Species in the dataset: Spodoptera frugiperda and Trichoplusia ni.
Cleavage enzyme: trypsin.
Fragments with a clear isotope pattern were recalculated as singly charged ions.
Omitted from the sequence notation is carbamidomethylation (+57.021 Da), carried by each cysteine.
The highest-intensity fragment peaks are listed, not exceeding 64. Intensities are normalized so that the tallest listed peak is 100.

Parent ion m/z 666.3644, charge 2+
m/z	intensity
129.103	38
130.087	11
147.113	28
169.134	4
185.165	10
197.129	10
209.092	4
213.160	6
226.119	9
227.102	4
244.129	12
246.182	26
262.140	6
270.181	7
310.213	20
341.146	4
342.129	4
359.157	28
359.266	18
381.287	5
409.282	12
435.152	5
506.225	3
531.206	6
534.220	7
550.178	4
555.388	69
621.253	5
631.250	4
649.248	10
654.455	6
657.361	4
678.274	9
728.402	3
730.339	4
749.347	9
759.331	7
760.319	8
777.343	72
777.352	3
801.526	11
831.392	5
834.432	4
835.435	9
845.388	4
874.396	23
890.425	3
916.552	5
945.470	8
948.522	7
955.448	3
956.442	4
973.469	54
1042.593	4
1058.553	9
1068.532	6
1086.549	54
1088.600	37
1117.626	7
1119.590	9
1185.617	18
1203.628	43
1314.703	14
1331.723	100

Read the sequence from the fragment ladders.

For the precursor at m/z 666.3644 in charge state 2+, the neutral mass is 1330.714 Da.

y ladder (C-terminus first), start = water + proton (19.018):
y1 147.113: +128.095 = K
y2 246.182: +99.069 = V
y3 359.266: +113.084 = L/I
y5 555.388: +196.122 = perhaps P + V (order unknown)
y6 654.455: +99.067 = V
y7 801.526: +147.071 = F
y8 916.552: +115.026 = D
y10 1088.600: +172.048 = perhaps D + G (order unknown)
y11 1203.628: +115.028 = D
How far from the last y ion to MH+? 128.09 = K

In the b series, reading runs from the N-terminus and begins at a proton (1.007):
b2 244.129: +243.122 = perhaps D + K, or R + S (order unknown)
b3 359.157: +115.028 = possibly D
b5 531.206: +172.049 = perhaps D + G (order unknown)
b6 678.274: +147.068 = F
b7 777.343: +99.069 = V
b8 874.396: +97.053 = P
b9 973.469: +99.073 = V
b10 1086.549: +113.080 = L/I
b11 1185.617: +99.068 = V
Delta mass, final b ion to full peptide (MH+ minus water): 128.09 = K

The complement of y 916.552 lies 57.02 from b 359.157: G

These steps get as far as KD[115.028 Da]GDFVPVLVK, leaving the gaps open. Mass does not tell L from I, so L stands for either.

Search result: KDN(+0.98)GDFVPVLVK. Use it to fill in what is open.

N(+0.98) weighs 115.027, for the gap of 115.028.
The whole peptide comes to 1330.713 Da, against 1330.714 measured.

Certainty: 99%
Marked peaks:
| m/z | ion |
|---|---|
| 129.103 | y1-H2O |
| 130.087 | y1-NH3 |
| 147.113 | y1 |
| 169.134 | internal-VP-CO |
| 185.165 | internal-VL-CO |
| 197.129 | internal-VP |
| 213.160 | internal-VL |
| 226.119 | b2-H2O |
| 227.102 | b2-NH3 |
| 244.129 | b2 |
| 246.182 | y2 |
| 310.213 | internal-PVL |
| 341.146 | b3-H2O |
| 342.129 | b3-NH3 |
| 359.157 | b3 |
| 359.266 | y3 |
| 409.282 | internal-VPVL |
| 435.152 | internal-N(+0.98)GDF |
| 531.206 | b5 |
| 555.388 | y5 |
| 654.455 | y6 |
| 657.361 | p-H2O²⁺ |
| 678.274 | b6 |
| 749.347 | a7 |
| 759.331 | b7-H2O |
| 760.319 | b7-NH3 |
| 777.343 | b7 |
| 801.526 | y7 |
| 874.396 | b8 |
| 916.552 | y8 |
| 945.470 | a9 |
| 955.448 | b9-H2O |
| 956.442 | b9-NH3 |
| 973.469 | b9 |
| 1058.553 | a10 |
| 1068.532 | b10-H2O |
| 1086.549 | b10 |
| 1088.600 | y10 |
| 1185.617 | b11 |
| 1203.628 | y11 |
| 1331.723 | p |